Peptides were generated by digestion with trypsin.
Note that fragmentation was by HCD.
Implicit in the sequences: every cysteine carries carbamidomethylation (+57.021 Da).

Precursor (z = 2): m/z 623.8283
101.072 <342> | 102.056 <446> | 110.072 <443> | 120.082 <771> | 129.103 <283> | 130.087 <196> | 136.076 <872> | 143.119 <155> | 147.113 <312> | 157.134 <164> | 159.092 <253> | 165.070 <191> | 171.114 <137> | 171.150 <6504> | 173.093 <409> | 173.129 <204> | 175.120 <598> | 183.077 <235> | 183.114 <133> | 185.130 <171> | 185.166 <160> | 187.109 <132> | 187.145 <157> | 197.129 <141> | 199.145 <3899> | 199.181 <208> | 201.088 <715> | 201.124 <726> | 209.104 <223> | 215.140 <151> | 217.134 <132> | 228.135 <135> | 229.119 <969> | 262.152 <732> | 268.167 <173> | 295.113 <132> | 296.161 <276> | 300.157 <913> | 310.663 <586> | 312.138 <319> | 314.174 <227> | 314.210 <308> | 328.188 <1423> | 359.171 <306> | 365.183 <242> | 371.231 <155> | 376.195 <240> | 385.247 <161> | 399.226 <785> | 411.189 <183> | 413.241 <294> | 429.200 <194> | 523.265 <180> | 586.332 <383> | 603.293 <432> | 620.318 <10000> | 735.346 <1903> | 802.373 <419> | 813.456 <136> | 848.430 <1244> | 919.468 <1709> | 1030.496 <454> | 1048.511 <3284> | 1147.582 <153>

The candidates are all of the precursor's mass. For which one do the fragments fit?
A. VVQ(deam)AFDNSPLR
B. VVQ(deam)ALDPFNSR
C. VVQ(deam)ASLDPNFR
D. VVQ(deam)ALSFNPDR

Option B. How many b and y ions match? 9 for A, 14 for B, 8 for C and 9 for D.

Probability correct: 0.99
Peak identities: 175.120 -> y1, 262.152 -> y2, 376.195 -> y3, 523.265 -> y4, 620.318 -> y5, 310.663 -> y5^2, 735.346 -> y6, 848.430 -> y7, 919.468 -> y8, 1048.511 -> y9, 1147.582 -> y10, 199.145 -> b2, 328.188 -> b3, 399.226 -> b4, 359.171 -> y3-NH3, 603.293 -> y5-NH3, 1030.496 -> y9-H2O, 171.150 -> a2, 371.231 -> a4, 157.134 -> internal-AL-CO, 173.093 -> internal-Q(deam)A-CO, 185.130 -> internal-AL, 201.088 -> internal-Q(deam)A, 201.124 -> internal-VQ(deam)-CO, 229.119 -> internal-VQ(deam), 300.157 -> internal-VQ(deam)A, 314.174 -> internal-Q(deam)AL, 413.241 -> internal-VQ(deam)AL, 429.200 -> internal-Q(deam)ALD, 120.082 -> F immonium